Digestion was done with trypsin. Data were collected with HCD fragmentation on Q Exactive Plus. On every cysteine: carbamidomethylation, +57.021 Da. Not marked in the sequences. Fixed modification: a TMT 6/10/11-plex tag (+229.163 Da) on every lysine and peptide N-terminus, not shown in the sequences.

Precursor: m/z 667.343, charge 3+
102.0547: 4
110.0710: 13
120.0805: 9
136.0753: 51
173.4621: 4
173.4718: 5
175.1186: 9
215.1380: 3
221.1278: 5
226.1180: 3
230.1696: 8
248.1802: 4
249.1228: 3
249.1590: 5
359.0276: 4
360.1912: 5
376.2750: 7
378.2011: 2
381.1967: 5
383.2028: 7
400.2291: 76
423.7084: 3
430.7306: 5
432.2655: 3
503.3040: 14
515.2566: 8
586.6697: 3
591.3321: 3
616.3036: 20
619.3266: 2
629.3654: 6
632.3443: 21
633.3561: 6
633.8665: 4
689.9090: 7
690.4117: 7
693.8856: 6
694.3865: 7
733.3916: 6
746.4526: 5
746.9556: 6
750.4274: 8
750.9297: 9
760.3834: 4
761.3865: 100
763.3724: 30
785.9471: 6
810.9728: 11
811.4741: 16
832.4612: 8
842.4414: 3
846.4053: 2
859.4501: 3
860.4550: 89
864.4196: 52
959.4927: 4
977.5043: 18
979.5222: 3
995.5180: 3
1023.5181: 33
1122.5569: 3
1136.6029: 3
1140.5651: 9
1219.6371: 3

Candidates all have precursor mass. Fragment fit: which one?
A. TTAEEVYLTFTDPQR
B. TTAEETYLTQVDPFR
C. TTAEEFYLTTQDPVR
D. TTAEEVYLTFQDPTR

A
Totals of matched b and y ions: 15 for A, 6 for B, 5 for C and 13 for D.

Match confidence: 99%
Peak labels: 102.0547 [imm(E)], 120.0805 [imm(F)], 136.0753 [imm(Y)], 175.1186 [y1], 215.1380 [internal LT], 221.1278 [internal TF-CO], 226.1180 [internal PQ], 230.1696 [intact tag], 249.1228 [internal TF], 360.1912 [internal YLT-H2O], 378.2011 [internal YLT], 383.2028 [y3-NH3], 400.2291 [y3], 423.7084 [y7-H2O++], 432.2655 [b2], 503.3040 [b3], 515.2566 [y4], 616.3036 [y5], 632.3443 [b4], 733.3916 [a5], 761.3865 [b5], 763.3724 [y6], 832.4612 [a6], 842.4414 [b6-H2O], 846.4053 [y7-H2O], 860.4550 [b6], 864.4196 [y7], 959.4927 [y8-H2O], 977.5043 [y8], 995.5180 [a7], 1023.5181 [b7], 1122.5569 [y9-H2O], 1136.6029 [b8], 1140.5651 [y9], 1219.6371 [b9-H2O]